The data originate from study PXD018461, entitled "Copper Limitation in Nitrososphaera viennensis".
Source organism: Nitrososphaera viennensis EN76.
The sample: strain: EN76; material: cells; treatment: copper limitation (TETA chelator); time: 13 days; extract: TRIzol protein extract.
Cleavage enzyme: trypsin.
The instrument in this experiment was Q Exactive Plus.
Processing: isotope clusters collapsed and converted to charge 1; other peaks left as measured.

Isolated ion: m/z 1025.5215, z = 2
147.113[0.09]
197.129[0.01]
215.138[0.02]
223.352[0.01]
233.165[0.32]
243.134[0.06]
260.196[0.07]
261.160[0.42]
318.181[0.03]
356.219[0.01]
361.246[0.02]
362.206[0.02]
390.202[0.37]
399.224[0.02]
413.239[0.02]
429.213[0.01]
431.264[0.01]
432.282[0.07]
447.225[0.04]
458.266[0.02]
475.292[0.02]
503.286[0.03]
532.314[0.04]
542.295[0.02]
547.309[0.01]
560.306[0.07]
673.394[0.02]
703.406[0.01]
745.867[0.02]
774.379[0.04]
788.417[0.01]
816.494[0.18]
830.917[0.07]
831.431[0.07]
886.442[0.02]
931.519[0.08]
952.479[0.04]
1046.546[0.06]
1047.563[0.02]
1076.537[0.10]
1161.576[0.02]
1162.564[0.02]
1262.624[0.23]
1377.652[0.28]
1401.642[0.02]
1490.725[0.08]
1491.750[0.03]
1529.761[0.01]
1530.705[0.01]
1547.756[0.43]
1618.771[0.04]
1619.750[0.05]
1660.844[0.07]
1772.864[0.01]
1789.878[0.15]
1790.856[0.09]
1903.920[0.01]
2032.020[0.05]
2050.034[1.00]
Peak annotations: 147.113 = y1 +K, 260.196 = y2 +I, 361.246 = y3 +T, 432.282 = y4 +A, 547.309 = y5 +D, 703.406 = y6 +R, 816.494 = y7 +L, 931.519 = y8 +D, 1046.546 = y9 +D, 1161.576 = y10 +D, 1262.624 = y11 +T, 1377.652 = y12 +D, 1490.725 = y13 +L, 745.867 = y13^2+, 1547.756 = y14 +G, 774.379 = y14^2+, 1660.844 = y15 +L, 830.917 = y15^2+, 1789.878 = y16 +E, 261.160 = b2 +FL, 390.202 = b3 +E, 503.286 = b4 +L, 560.306 = b5 +G, 673.394 = b6 +L, 788.417 = b7 +D, 1618.771 = b14, 1790.856 = b16 +AT, 1903.920 = b17 +I, 952.479 = b17^2+, 1529.761 = y14-H2O, 886.442 = y16-H2O^2+, 542.295 = b5-H2O, 233.165 = a2, 362.206 = a3, 475.292 = a4, 532.314 = a5, 2050.034 = prec, 197.129 = int(TI-H2O), 215.138 = int(TI), 243.134 = int(LE), 356.219 = int(LEL), 399.224 = int(LGLD), 413.239 = int(LELG)
Match: FLELGLDTDDDLRDATIK
Estimated confidence: 99%
Chemical formula: C89H144N22O33
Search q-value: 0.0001
Neutral mass: 2049.028 Da
Order taken from the database: F1-L2